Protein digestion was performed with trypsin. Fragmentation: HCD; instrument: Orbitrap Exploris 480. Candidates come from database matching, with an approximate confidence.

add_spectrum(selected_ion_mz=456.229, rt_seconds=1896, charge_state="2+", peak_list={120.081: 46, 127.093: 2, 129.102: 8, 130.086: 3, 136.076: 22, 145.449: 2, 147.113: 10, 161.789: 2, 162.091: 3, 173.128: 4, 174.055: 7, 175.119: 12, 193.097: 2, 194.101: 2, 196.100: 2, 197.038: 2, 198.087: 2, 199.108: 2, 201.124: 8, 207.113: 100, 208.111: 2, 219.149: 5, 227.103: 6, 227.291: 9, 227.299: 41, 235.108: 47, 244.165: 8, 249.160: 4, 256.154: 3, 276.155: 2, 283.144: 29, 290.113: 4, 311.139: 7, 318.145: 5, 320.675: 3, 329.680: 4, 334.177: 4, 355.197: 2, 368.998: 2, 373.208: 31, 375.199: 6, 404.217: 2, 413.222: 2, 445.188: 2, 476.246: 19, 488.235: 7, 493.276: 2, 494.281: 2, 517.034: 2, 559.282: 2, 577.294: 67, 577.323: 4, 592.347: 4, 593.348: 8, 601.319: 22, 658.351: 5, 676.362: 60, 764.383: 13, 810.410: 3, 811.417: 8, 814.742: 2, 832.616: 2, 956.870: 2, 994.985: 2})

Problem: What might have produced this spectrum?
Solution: FYIDPEK, high

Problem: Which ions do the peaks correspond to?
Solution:
* 120.081 = F immonium
* 129.102 = y1-H2O
* 130.086 = y1-NH3
* 136.076 = Y immonium
* 147.113 = y1
* 276.155 = y2
* 283.144 = a2
* 311.139 = b2
* 355.197 = y3-H2O
* 373.208 = y3
* 488.235 = y4
* 601.319 = y5
* 764.383 = y6